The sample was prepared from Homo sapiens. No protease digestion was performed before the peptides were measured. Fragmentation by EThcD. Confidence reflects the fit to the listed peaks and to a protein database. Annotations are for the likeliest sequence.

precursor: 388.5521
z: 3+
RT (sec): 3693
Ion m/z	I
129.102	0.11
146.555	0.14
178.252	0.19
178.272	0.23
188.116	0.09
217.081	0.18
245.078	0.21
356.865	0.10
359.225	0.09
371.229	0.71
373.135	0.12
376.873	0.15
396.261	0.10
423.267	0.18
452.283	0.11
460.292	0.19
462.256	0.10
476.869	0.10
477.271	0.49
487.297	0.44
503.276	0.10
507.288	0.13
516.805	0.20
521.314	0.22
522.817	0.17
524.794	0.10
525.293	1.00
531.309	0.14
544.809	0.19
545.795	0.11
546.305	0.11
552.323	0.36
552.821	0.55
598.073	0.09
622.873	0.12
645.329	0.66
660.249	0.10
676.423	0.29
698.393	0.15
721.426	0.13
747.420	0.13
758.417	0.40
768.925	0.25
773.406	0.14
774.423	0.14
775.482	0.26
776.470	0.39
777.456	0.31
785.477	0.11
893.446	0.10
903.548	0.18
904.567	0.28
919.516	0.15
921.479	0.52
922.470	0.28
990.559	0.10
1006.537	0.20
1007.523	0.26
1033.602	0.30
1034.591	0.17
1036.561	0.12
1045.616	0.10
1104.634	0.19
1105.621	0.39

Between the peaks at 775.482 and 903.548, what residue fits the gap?
Here the gap is 128.066, a match for glutamine (Q) with its residue mass of 128.059.

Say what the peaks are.
217.081 [a(2)], 245.078 [b(2)], 373.135 [b(3)], 396.261 [y(6)^2], 423.267 [y(3)], 452.283 [z(7)^2], 460.292 [y(7)^2], 516.805 [z(8)^2], 525.293 [c(8)^2], 645.329 [c(5)], 676.423 [z(5)], 758.417 [c(6)], 775.482 [z(6)], 903.548 [z(7)], 904.567 [z(7)+1], 921.479 [c(7)], 1033.602 [z(8)+1]

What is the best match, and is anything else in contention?
- DEQVRLYKL	secure, 99%

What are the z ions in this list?
z5, z6, z7 and z8.